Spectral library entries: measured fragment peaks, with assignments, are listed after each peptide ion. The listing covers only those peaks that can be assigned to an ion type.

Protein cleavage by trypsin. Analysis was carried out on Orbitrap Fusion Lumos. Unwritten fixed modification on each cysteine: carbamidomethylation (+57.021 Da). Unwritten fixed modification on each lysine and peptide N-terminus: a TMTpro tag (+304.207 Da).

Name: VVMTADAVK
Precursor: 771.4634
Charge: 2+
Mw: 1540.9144
m_z: [305.2138,376.2877,404.2825,451.3195,475.3565,503.3507,550.3879,606.3961,621.4247,634.3911,717.4272,735.4396,762.4567,788.4640,806.4758,807.4877,908.5364,921.5020,992.5389,1039.5760,1063.6189,1091.6067,1138.6434]
rel_int: [22,31,100,73,5,63,27,4,60,37,4,26,9,5,18,24,28,64,43,31,4,38,40]
ion: ["whole tag","a(1)","b(1)","y(1)","a(2)","b(2)","y(2)","a(3)","y(3)","b(3)","b(4)-H2O","b(4)","precursor-H2O++","b(5)-H2O","b(5)","y(5)","y(6)","b(6)","b(7)","y(7)","a(8)","b(8)","y(8)"]
How sure: very strong

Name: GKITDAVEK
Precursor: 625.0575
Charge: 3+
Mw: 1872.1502
m_z: [305.2137,451.3195,454.3138,562.3517,580.3625,597.8738,647.4036,679.4307,711.9243,750.4669,966.5489,1123.6949,1194.7324]
rel_int: [25,43,13,100,40,37,28,16,32,65,34,14,10]
ion: ["whole tag","y(1)","b(3)++","b(5)++","y(2)","b(6)++","b(7)++","y(3)","b(8)++","y(4)","y(6)","b(5)","b(6)"]
How sure: very strong

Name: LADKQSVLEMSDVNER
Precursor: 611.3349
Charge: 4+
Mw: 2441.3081
m_z: [305.2148,418.2975,518.8362,582.8655,604.3624,617.3741,626.3790,675.9137,719.3312,850.3701,979.4105,1092.4983]
rel_int: [100,49,86,43,45,99,64,64,80,77,43,47]
ion: ["whole tag","b(1)","b(4)++","b(5)++","b(3)","b(6)-H2O++","b(6)++","b(7)++","y(6)","y(7)","y(8)","y(9)"]
How sure: very strong

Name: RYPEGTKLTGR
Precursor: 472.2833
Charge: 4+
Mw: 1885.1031
m_z: [175.1185,231.1613,305.2154,312.6945,333.1881,421.5852,446.2736,518.8266,607.3516,631.8737]
rel_int: [39,44,37,15,16,17,23,100,49,72]
ion: ["y(1)","b(1)++","whole tag","b(2)++","y(3)","y(9)+++","y(4)","y(7)++","b(2)-NH3","y(9)++"]
How sure: very strong